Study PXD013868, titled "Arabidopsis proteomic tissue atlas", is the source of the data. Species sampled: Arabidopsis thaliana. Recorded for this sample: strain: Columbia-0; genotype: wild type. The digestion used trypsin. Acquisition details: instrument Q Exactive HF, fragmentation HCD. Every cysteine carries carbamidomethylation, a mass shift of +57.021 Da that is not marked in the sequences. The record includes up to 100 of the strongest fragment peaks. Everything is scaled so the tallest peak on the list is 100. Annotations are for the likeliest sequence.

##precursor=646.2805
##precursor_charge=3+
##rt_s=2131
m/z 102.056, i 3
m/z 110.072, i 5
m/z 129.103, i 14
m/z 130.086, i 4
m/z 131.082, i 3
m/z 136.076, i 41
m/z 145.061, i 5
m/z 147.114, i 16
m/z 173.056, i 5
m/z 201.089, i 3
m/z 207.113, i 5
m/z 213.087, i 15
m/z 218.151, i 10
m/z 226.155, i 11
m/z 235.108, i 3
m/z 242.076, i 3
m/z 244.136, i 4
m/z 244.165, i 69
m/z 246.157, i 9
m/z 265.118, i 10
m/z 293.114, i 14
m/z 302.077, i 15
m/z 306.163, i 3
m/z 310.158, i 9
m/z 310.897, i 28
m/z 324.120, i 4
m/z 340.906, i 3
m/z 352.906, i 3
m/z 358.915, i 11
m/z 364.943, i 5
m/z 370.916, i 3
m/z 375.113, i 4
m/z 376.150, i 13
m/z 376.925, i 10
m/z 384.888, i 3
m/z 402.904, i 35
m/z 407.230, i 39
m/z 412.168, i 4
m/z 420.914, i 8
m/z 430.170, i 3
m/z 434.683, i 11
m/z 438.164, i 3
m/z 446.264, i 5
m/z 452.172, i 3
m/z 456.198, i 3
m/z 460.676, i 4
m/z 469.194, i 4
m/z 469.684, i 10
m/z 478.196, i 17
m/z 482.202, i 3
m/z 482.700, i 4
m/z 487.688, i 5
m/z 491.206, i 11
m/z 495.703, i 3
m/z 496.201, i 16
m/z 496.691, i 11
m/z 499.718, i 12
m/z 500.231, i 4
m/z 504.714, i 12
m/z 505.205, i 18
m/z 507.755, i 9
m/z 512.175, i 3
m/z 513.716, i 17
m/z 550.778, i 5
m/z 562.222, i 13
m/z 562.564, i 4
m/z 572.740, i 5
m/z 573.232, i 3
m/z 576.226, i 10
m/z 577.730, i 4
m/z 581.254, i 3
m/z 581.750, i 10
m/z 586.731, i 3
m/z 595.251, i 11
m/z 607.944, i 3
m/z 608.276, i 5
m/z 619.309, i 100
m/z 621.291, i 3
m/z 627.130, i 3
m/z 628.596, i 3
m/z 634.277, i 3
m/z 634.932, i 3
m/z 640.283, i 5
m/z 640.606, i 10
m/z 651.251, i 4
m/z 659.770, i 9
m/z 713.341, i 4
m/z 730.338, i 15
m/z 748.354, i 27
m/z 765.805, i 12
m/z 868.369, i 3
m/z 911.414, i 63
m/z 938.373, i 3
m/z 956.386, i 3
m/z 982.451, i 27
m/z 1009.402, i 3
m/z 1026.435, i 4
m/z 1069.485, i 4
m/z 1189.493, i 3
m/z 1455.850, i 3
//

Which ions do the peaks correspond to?
* 147.11 = y1
* 244.17 = y2
* 407.23 = y3
* 619.31 = y5
* 310.16 = y5 2+
* 748.35 = y6
* 911.41 = y7
* 982.45 = y8
* 1069.49 = y9
* 713.34 = y12 2+
* 607.94 = y16 3+
* 173.06 = b2
* 375.11 = b4
* 512.18 = b5
* 868.37 = b8
* 434.68 = b8 2+
* 478.20 = b9 2+
* 1026.44 = b10
* 513.72 = b10 2+
* 1189.49 = b11
* 595.25 = b11 2+
* 659.77 = b12 2+
* 765.81 = b14 2+
* 129.10 = y1-H2O
* 130.09 = y1-NH3
* 226.16 = y2-H2O
* 730.34 = y6-H2O
* 242.08 = b3-H2O
* 938.37 = b9-NH3
* 469.19 = b9-H2O 2+
* 469.68 = b9-NH3 2+
* 1009.40 = b10-NH3
* 504.71 = b10-H2O 2+
* 505.21 = b10-NH3 2+
* 586.73 = b11-NH3 2+
* 651.25 = b12-NH3 2+
* 145.06 = a2
* 640.28 = prec-H2O 3+
* 640.61 = prec-NH3 3+
* 207.11 = int. AY-CO
* 213.09 = int. PD
* 235.11 = int. AY
* 265.12 = int. YE-CO
* 293.11 = int. YE
* 376.15 = int. PDY
* 102.06 = Imm-E
* 110.07 = Imm-H
* 136.08 = Imm-Y
* 608.28 = y16 3+ 13C

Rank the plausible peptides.
N[+0.9840]GSDHKNNSAYEPDYPK (confidence 0.98)